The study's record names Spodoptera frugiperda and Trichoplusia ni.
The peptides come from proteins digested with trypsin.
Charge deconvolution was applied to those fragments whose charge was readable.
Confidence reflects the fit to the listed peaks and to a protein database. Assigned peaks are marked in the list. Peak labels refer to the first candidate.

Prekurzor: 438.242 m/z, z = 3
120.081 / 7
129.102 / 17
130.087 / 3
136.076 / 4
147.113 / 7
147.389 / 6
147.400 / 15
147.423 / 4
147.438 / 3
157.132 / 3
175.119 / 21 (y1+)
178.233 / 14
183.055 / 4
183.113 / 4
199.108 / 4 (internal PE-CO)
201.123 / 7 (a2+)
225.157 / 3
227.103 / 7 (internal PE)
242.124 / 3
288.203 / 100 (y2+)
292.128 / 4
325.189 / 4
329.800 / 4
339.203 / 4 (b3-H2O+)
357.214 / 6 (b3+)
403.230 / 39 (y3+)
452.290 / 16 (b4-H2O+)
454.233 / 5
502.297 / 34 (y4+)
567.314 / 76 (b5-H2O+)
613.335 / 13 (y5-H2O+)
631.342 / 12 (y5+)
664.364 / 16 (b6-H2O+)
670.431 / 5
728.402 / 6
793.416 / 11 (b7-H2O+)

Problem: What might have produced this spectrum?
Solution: EVKLDPEVDLR, probability 99%

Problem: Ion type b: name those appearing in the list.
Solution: b3.